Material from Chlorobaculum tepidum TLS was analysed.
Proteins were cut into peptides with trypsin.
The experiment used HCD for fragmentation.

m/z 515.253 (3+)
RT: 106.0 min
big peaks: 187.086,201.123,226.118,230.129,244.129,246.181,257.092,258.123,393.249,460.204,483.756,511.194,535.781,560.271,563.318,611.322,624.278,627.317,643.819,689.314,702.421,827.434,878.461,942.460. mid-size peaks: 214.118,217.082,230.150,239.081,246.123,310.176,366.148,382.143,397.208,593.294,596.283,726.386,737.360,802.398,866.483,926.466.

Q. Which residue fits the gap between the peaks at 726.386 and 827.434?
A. Between the peaks lies a gap of 101.048, matching threonine (T), for which the residue mass is 101.048.

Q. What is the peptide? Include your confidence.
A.
1. AWTDKDTVSM[+15.9949]FVK [almost certain, 99%]

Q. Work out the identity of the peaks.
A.
a2+	230.129
y5+	627.317
y5-CH4SO+	563.318
y2+	246.181
y8+	942.460
b2+	258.123
y11++	643.819
y3+	393.249
internal-TDKD	460.204
y8-CH4SO+	878.461
y9++	535.781
y7+	827.434
y6+	726.386
y10++	593.294
internal-SM[+15.9949]F	382.143

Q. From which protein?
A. Glutamine synthetase (glnA, Q8KCK4), residues 548 to 560.

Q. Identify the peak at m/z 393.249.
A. The identity of the m/z 393.249 peak is y3+: the last 3 residues (FVK), charge 1+.

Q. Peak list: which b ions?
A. b2.

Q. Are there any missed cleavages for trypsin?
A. Yes: after K5 (1 in all).